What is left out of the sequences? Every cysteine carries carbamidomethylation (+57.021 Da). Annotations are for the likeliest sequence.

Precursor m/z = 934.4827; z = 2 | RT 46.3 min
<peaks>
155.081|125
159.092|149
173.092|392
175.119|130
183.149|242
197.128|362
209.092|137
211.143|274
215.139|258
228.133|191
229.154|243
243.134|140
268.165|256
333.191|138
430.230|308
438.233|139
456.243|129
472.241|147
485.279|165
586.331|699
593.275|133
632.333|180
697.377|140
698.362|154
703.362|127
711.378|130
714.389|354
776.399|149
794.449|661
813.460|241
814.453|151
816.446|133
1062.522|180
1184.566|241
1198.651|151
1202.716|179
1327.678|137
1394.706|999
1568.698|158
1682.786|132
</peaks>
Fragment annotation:
* 159.092 = immonium W
* 197.128 = b2-H2O
* 215.139 = b2
* 268.165 = b3-H2O
* 333.191 = y2
* 456.243 = b5-H2O
* 593.275 = y4
* 1184.566 = y9
* 1394.706 = y11
Match: LTASTPLTTELFMEWK
Conf.: fairly high
Mods: none
Formula: C86H134N18O26S
Mass error: +3.8 ppm
Intensity explained: 28%
Cleavages seen: 5 of 15
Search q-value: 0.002

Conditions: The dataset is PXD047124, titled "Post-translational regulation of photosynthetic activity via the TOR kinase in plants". The sample is from Nicotiana benthamiana. Sample details: material: leaf; treatment: AZD-8055 (TOR inhibitor); dose: 10 µM. Digestion: trypsin. The instrument was Q Exactive, and the fragmentation method was HCD.